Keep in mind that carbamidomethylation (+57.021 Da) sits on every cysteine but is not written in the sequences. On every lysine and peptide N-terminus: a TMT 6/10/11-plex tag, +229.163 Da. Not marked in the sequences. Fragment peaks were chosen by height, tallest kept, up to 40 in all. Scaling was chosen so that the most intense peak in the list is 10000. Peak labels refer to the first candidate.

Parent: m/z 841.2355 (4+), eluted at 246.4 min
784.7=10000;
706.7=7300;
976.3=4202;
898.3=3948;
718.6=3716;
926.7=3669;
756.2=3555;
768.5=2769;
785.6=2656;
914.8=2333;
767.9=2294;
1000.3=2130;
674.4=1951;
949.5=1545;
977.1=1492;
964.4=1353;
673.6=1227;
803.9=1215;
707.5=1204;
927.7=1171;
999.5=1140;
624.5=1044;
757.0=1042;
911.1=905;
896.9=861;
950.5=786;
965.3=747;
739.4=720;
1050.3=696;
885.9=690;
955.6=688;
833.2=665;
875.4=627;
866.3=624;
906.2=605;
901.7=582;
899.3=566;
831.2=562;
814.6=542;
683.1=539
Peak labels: 739.4 is y7; 706.7 is y11²⁺; 756.2 is y12²⁺ +V; 784.7 is y13²⁺ +G; 914.8 is y15²⁺ +FL; 964.4 is y16²⁺ +V; 999.5 is y17²⁺ +A; 949.5 is b7; 898.3 is b15²⁺; 926.7 is b16²⁺ +G; 976.3 is b17²⁺ +V; 950.5 is b7+i
Putative IDs: {"YASLEGVTQSVAVFLGVPFAKPPLGSLR": "90%"}
Modified residues: only the fixed ones
Share of listed intensity explained: 55%
Cleavages seen: 8 of 27
Order not shown by the fragments: Y1-V7, T8-V11, F14-L15, P18-K21, P22-R28

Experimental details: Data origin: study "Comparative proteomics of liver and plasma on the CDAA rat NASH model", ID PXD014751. Organism of origin: Rattus norvegicus. The sample: strain: Han Wistar (RjHan:WI); time: 12 weeks on diet; diet: CDAA and CSAA animals mixed in one TMT plex. Proteolysis was carried out with trypsin. Run on Orbitrap Fusion Lumos, fragmented with CID. Expect fragment mass errors of up to 0.5 m/z.